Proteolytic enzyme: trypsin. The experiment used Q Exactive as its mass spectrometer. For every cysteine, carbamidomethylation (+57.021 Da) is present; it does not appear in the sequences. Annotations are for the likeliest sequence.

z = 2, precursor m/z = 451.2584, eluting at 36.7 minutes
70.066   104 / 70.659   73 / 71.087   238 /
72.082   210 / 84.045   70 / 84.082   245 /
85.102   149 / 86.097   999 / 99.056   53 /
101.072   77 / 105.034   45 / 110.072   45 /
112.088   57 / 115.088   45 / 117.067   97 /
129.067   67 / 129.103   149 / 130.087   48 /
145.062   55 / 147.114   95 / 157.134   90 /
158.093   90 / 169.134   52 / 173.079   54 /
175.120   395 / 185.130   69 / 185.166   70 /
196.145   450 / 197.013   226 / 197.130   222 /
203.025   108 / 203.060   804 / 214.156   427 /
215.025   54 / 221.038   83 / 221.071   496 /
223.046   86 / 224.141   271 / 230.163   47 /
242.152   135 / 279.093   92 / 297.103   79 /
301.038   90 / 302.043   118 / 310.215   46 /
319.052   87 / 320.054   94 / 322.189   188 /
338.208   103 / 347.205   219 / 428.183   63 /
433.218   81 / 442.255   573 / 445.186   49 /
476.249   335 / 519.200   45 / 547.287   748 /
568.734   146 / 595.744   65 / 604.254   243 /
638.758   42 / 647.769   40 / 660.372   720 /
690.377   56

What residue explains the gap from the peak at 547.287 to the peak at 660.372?
Observed difference: 113.085. Matching residue: leucine or isoleucine (L/I). Residue mass: 113.084.

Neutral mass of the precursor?
A neutral mass of 900.502 Da follows from (m/z − 1.00728) × 2.

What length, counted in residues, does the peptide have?
The peptide has 8 residues.

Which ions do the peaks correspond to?
175.12: y1 +R, 347.21: y3 +AT, 476.25: y4 +E, 547.29: y5 +A, 660.37: y6 +I, 242.15: b2 +QI, 158.09: y1-NH3, 224.14: b2-H2O, 338.21: b3-NH3, 101.07: a1, 214.16: a2, 442.26: precursor-H2O²⁺, 157.13: int(IA-CO), 185.13: int(IA), 84.05: immonium E-H2O, 86.10: immonium L/I, 112.09: immonium R-NH3

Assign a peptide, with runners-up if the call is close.
QIIAEATR
Confidence: 99%

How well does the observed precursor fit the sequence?
The mass error is -0.7 ppm, as the calculated m/z is 451.2587.